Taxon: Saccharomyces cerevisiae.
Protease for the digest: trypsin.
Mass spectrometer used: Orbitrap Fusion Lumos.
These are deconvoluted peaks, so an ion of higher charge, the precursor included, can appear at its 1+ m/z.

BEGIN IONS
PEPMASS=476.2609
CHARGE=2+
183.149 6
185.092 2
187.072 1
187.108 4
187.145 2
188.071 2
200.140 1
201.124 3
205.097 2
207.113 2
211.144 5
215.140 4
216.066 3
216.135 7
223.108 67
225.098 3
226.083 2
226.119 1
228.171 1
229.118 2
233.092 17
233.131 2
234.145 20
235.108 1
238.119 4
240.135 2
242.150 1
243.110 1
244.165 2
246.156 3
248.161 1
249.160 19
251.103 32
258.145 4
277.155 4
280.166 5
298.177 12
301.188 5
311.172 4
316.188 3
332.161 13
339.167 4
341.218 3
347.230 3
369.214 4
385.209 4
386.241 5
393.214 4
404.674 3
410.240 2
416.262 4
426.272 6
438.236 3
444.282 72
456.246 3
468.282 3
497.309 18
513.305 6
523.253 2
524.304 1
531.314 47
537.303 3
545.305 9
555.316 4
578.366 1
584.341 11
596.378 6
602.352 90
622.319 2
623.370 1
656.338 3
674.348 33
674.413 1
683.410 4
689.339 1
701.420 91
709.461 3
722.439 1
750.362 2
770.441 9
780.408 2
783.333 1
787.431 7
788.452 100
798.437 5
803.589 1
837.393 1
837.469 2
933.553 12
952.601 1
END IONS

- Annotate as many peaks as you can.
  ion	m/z
y2 +SK	234.15
y3 +L	347.23
y4 +P	444.28
y5 +S	531.31
y6 +A	602.35
y7 +V	701.42
y8 +S	788.45
b2 +YS	251.10
y2-H2O	216.14
y4-H2O	426.27
y5-H2O	513.31
y6-H2O	584.34
y7-H2O	683.41
y8-H2O	770.44
b2-H2O	233.09
b3-H2O	332.16
a2	223.11
int(PL-CO)	183.15
int(SP)	185.09
int(SV)	187.11
int(LS)	201.12
int(PL)	211.14
int(SVA-H2O)	240.14
int(SVA)	258.15
int(SPL-H2O)	280.17
int(SPL)	298.18
int(ASPL)	369.21
int(SPLS)	385.21

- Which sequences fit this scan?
  YSVASPLSK
Conf.: secure, 99%

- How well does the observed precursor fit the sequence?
  The calculated m/z is 476.2609, so the error is -0.1 ppm.

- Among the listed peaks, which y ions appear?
  y2, y3, y4, y5, y6, y7 and y8.

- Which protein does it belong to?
  20S-pre-rRNA D-site endonuclease NOB1 (NOB1, Q08444), residues 363 to 371.